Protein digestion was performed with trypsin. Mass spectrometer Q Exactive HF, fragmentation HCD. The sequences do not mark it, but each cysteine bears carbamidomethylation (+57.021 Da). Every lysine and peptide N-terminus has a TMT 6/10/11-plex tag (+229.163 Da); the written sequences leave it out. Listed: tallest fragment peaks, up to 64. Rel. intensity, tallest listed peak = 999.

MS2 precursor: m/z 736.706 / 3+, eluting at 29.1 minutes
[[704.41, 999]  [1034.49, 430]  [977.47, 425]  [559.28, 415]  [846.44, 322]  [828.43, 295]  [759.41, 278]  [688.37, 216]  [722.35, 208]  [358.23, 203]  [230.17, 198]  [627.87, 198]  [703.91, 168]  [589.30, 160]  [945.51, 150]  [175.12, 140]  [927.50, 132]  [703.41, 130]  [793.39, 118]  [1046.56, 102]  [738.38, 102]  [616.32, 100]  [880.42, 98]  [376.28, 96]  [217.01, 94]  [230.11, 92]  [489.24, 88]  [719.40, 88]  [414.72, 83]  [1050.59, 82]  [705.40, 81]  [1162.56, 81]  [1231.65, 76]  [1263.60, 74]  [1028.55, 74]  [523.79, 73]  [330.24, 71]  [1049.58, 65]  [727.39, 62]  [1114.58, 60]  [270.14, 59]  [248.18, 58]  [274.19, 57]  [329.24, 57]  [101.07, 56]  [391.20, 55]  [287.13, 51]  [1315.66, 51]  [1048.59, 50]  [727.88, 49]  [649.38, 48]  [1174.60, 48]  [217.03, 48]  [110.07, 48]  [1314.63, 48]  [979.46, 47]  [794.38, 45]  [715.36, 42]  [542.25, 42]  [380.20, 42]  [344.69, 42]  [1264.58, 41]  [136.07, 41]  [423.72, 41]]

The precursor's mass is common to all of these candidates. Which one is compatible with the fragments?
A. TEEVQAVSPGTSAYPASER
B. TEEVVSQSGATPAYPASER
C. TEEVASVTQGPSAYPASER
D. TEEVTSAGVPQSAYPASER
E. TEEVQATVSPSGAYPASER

TEEVASVTQGPSAYPASER, listed as C.

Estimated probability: 0.99
Peaks accounted for: 1034.49 -> y10+ | 977.47 -> y9+ | 559.28 -> y5+ | 846.44 -> b6+ | 828.43 -> b6-H2O+ | 759.41 -> b5+ | 688.37 -> b4+ | 722.35 -> y6+ | 230.17 -> intact tag | 589.30 -> b3+ | 945.51 -> b7+ | 175.12 -> y1+ | 927.50 -> b7-H2O+ | 793.39 -> y7+ | 1046.56 -> b8+ | 880.42 -> y8+ | 230.11 -> internal-TQ | 489.24 -> y9++ | 1162.56 -> y11+ | 1231.65 -> b10+ | 1263.60 -> y12+ | 1028.55 -> b8-H2O+ | 101.07 -> imm(Q) | 391.20 -> y3+ | 287.13 -> y2-NH3+ | 136.07 -> imm(Y)